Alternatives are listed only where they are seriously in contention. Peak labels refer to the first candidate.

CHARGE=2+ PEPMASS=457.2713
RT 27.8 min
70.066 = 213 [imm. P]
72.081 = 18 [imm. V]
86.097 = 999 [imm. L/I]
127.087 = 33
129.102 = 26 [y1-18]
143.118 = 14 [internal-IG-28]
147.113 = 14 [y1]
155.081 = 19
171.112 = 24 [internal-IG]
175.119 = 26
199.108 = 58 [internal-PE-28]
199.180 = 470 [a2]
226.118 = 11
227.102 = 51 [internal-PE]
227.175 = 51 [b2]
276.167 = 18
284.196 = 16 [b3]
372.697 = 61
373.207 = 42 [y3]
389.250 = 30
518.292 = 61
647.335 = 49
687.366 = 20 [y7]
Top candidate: LIGVSAPEK
Reliability: 0.98
Lower-ranked matches: none
Modifications: none
Chemical formula: C41H72N10O13
Error: +0.0 ppm
Explained intensity: 87%
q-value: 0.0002
Species: Priestia megaterium
Observed mass: 912.528 Da
Stretches of unproven order: V4-A6, P7-E8

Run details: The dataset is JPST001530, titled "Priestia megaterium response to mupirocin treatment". Biological source: Priestia megaterium NBRC 15308 = ATCC 14581. Peptides were produced with trypsin as the protease. Mass spectrometer used: Q Exactive.